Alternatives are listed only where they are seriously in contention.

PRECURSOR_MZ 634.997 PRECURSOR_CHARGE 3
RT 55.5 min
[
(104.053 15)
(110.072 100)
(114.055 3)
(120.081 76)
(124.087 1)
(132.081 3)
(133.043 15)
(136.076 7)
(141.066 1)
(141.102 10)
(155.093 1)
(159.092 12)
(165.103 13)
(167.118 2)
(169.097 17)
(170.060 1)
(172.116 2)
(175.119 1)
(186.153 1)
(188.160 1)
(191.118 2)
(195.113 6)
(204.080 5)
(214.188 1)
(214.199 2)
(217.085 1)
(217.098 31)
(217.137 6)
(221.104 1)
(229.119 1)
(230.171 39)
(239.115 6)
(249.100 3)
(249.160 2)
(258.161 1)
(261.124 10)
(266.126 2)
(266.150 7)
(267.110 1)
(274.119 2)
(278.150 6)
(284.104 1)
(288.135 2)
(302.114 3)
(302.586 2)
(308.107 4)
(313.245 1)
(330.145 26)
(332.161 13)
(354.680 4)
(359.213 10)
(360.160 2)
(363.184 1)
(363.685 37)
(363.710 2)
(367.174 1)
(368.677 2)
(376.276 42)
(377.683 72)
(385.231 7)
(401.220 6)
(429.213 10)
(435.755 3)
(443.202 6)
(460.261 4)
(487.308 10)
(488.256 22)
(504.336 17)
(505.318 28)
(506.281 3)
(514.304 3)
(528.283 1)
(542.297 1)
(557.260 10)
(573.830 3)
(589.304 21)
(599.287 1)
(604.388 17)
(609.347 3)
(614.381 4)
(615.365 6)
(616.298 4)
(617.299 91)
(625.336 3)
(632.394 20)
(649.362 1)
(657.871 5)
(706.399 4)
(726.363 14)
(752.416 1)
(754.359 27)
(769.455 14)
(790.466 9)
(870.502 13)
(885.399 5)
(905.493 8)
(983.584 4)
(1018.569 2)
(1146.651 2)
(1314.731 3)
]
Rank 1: (+42.01)-AFC(+57.02)APPAYLTHQQK(+229.16)
ID confidence: 98%
Mods: acetylation on the N-terminus, carbamidomethylation on C3 and a TMT 6/10/11-plex tag on K14
Calculated mass: 1901.9661 Da
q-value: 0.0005
Organism: Mus musculus
Observed mass: 1901.969 Da
Peak annotations: [(110.07, "Imm-H"), (114.06, "b1"), (120.08, "Imm-F"), (133.04, "Imm-C(cam)"), (136.08, "Imm-Y"), (230.17, "tag ion"), (261.12, "b2"), (266.15, "APP internal"), (332.16, "PAY internal"), (367.17, "THQ internal"), (376.28, "y1"), (385.23, "y4^2+"), (429.21, "PPAY internal"), (435.76, "y5^2+"), (487.31, "y2-17"), (504.34, "y2"), (542.30, "PPAYL internal"), (573.83, "y7^2+"), (609.35, "y8^2+"), (614.38, "y3-18"), (615.37, "y3-17"), (632.39, "y3"), (649.36, "y9-17^2+"), (657.87, "y9^2+"), (706.40, "y10^2+"), (769.46, "y4"), (870.50, "y5"), (983.58, "y6"), (1146.65, "y7"), (1314.73, "y9")]

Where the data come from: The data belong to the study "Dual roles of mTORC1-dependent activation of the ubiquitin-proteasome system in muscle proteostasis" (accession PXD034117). The sample was taken from Mus musculus. Sample conditions: material: skeletal muscle. The enzyme used for digestion was trypsin. Instrument | Q Exactive HF.